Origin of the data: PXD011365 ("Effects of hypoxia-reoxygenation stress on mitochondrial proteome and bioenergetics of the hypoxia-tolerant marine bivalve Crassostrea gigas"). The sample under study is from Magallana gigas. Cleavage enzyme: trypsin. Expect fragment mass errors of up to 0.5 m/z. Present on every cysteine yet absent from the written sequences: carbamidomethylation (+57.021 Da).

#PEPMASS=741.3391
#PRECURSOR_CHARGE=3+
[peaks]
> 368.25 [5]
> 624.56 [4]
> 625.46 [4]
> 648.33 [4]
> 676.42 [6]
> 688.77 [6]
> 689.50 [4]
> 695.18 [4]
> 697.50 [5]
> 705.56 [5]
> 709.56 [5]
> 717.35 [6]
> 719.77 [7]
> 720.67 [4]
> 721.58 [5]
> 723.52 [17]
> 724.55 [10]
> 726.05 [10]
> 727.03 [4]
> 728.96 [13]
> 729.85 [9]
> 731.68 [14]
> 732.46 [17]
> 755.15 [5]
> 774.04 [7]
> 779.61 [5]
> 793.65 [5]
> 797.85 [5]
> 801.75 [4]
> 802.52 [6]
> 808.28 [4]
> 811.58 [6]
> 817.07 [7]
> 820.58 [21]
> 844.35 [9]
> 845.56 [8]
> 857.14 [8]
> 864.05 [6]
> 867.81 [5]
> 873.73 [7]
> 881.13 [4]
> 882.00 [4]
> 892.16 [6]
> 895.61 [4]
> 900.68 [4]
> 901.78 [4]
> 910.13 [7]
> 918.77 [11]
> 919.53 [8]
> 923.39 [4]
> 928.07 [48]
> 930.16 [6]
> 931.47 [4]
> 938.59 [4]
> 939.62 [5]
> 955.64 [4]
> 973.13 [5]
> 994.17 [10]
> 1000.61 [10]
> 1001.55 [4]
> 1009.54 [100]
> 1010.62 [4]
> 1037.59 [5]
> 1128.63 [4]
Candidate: YAPNTEPFSIEKDFSQYW
Assignment confidence: 0.99
Chemical formula: C105H140N22O32
Matched intensity: 37%
Bonds covered: 6 of 17
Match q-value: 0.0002
Assigned peaks: y2 at 368.25, b6 at 676.42, b12^2+ at 689.50, y12^2+ at 774.04, b14^2+ at 820.58, b15^2+ at 864.05, b16^2+ at 928.07, b17-H2O^2+ at 1000.61, b17^2+ at 1009.54